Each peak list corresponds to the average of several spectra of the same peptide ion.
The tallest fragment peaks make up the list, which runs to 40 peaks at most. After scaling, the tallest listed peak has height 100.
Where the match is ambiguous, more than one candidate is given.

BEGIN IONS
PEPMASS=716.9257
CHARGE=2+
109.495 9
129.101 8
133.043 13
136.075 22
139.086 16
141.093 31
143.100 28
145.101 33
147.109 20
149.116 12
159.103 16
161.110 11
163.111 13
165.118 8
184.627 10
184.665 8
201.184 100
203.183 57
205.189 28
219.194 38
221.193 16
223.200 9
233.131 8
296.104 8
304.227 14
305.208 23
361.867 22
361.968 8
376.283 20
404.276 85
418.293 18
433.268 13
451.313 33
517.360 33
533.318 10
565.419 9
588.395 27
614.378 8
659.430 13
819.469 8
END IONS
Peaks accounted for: 451.313 = y1 +K(itraq8), 614.378 = y2 +Y, 404.276 = b1 +(itraq8)-V, 517.360 = b2 +L, 588.395 = b3 +A, 659.430 = b4 +A, 819.469 = b5 +C(cam), 376.283 = a1, 133.043 = C(cam) immonium, 136.075 = Y immonium, 305.208 = intact tag
Peptide matches: {"(itraq8)-VLAAC(cam)YK(itraq8)": "99%"}
Modifications: an iTRAQ 8-plex tag on the N-terminus, carbamidomethylation on C5 and an iTRAQ 8-plex tag on K7
Formula: C51[13C]14H109N15[15N]2O16S
Monoisotopic mass: 1431.8369 Da
Backbone bonds with an ion: 6 of 6
Residues whose order the peaks leave open: none

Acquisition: Derived from Arabidopsis thaliana. Ions fragmented via HCD.